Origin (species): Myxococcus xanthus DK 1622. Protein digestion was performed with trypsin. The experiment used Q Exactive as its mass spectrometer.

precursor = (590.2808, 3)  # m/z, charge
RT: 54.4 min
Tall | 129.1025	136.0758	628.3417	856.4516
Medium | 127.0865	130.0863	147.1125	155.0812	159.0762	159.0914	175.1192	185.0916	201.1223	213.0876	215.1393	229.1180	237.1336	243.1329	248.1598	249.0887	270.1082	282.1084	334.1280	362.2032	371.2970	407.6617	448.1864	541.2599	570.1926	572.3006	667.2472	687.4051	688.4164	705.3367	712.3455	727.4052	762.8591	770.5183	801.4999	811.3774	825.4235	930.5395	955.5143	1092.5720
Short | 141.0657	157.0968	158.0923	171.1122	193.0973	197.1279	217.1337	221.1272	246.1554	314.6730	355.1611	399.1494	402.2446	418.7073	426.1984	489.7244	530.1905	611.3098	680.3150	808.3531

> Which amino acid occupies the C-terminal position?
It is arginine (R).

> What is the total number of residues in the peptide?
It has 15 residues.

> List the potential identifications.
FPDGEMHVEVPEQVR (confidence 0.99)

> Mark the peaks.
y1 (175.1192), y3 (402.2446), y5 (628.3417), y5^2+ (314.6730), y6 (727.4052), y7 (856.4516), y8 (955.5143), y9 (1092.5720), y12^2+ (705.3367), y13^2+ (762.8591), y14^2+ (811.3774), y14^3+ (541.2599), b7^2+ (407.6617), y1-NH3 (158.0923), y5-NH3 (611.3098), b8-H2O^2+ (448.1864), a2 (217.1337), internal-PDG (270.1082), internal-PEQ (355.1611), internal-PDGE (399.1494), internal-PDGEM (530.1905), internal-PDGEMH (667.2472)